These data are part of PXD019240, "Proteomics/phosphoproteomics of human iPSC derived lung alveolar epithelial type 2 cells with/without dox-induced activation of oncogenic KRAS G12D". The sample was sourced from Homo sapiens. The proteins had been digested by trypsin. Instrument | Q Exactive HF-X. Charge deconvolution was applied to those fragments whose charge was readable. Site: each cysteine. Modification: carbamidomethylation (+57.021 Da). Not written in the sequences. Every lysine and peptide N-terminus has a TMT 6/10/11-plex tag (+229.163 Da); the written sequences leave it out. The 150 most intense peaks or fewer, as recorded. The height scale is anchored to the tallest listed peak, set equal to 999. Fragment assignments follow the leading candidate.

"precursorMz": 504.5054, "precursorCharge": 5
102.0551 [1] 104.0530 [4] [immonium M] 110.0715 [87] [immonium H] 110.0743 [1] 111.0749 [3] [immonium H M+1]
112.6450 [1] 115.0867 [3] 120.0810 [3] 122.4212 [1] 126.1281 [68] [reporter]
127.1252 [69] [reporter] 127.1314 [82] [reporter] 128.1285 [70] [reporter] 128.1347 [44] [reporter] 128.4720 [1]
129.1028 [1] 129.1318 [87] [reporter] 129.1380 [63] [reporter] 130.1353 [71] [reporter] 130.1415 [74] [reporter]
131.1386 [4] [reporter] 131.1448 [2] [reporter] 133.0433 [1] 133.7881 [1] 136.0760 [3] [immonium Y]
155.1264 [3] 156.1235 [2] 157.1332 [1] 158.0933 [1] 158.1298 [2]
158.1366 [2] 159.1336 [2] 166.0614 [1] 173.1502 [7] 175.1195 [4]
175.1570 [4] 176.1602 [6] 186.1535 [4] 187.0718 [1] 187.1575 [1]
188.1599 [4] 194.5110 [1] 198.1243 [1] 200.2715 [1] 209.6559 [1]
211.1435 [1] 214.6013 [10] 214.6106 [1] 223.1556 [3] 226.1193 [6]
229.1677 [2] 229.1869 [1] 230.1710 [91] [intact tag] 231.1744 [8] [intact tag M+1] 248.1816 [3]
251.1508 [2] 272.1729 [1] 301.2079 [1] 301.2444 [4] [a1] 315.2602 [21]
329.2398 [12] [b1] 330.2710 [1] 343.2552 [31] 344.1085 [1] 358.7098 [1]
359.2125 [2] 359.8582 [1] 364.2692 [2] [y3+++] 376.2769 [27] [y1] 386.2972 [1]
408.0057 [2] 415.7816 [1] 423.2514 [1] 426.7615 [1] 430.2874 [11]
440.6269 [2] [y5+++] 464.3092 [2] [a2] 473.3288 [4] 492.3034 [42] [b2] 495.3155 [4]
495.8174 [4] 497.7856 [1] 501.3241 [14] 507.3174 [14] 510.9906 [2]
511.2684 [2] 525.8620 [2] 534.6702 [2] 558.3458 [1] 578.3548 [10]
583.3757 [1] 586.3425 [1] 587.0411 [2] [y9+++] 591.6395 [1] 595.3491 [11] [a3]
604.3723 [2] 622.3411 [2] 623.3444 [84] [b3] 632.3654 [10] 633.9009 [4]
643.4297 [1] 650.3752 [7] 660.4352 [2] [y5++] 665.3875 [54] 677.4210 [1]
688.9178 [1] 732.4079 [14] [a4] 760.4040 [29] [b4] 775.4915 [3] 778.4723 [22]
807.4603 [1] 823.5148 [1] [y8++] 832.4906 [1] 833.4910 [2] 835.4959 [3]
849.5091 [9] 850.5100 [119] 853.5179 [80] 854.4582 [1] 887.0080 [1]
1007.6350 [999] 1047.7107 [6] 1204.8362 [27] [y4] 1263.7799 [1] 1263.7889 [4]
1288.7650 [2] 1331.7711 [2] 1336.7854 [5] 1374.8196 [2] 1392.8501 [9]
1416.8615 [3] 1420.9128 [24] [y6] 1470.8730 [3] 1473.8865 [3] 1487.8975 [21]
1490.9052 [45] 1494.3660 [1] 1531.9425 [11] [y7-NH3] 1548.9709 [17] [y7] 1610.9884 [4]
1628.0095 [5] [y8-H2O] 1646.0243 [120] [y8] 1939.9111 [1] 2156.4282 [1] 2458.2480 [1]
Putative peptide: VYMHLPQTDNKKK, probability 0.99
PTMs: only the fixed ones
Elemental formula: C103[13C]16H196N24[15N]4O28S
Precursor mass error: -0.3 ppm
Share of listed intensity explained: 43%
Bond coverage: 11 of 12
Measured neutral mass: 2517.491 Da
Order taken from the database: none